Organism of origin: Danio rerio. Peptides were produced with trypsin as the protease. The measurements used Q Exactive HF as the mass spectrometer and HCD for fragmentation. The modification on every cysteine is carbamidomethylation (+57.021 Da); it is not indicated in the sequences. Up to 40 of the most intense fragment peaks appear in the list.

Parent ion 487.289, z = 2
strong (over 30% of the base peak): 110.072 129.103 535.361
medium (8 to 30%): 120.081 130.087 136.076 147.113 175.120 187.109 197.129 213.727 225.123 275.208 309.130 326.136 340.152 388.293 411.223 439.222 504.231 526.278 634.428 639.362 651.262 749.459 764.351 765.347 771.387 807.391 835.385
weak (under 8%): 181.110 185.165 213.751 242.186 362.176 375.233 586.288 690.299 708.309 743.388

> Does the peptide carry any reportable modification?
Yes. Reportable: cyclisation to pyroglutamate on the N-terminus.

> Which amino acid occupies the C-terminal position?
K (lysine).

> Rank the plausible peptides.
(pyro)-QLDVFIKK
Confidence: 0.99
Other contenders: nothing close

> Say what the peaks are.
[(120.081, "F immonium"), (129.103, "y1-H2O+"), (130.087, "y1-NH3+"), (147.113, "y1+"), (197.129, "a2+"), (225.123, "b2+"), (275.208, "y2+"), (340.152, "b3+"), (375.233, "y6++"), (388.293, "y3+"), (411.223, "a4+"), (439.222, "b4+"), (535.361, "y4+"), (586.288, "b5+"), (634.428, "y5+"), (749.459, "y6+")]

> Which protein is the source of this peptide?
Betaine--homocysteine S-methyltransferase 1 (bhmt, Q32LQ4), residues 139 to 146.

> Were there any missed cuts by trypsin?
1 altogether: after K7.

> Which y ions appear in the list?
y1, y2, y3, y4, y5 and y6.

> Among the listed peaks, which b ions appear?
b2, b3, b4 and b5.